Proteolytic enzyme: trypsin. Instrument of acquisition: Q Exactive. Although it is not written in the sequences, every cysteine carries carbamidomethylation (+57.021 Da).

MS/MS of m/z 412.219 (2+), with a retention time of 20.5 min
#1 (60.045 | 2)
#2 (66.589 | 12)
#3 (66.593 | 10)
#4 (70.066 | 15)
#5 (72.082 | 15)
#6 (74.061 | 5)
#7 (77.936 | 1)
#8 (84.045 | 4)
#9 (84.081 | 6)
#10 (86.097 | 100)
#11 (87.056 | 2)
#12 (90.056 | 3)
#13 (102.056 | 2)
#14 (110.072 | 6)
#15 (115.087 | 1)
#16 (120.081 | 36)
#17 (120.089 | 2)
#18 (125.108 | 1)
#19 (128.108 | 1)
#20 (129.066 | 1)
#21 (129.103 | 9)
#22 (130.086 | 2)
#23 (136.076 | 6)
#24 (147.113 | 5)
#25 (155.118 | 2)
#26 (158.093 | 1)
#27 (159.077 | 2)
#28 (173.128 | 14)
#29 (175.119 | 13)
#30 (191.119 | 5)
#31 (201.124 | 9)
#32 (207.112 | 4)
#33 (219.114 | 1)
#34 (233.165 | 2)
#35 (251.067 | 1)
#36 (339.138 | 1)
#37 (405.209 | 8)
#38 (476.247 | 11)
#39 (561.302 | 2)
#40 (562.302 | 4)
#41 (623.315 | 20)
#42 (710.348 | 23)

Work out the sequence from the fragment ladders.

Precursor (2+) at m/z 412.219: neutral mass 822.423 Da.

With water plus a proton (19.018) as the starting point, the y ladder from the C-terminus reads:
y1 175.119: +156.101 = R
y3 405.209: +230.090 = a gap (could be E + T, or M + V, in either order)
y4 476.247: +71.038 = A
y5 623.315: +147.068 = F
y6 710.348: +87.033 = S
Final y -> MH+: 113.08 = L/I

These singly charged ions give only part of the sequence: LSFA[230.090 Da]R. Read L as L or I.

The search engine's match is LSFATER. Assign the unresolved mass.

Gap 230.090 -> TE (230.090)
Calculated mass 822.424 Da; observed 822.423 Da.

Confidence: almost certain
Fragment annotation: y1 (175.119), y3 (405.209), y4 (476.247), y5 (623.315), y6 (710.348), b2 (201.124), y1-NH3 (158.093), a2 (173.128), int(FA-CO) (191.119), int(FA) (219.114), imm S (60.045), imm T (74.061), imm E-H2O (84.045), imm L/I (86.097), imm E (102.056), imm F (120.081)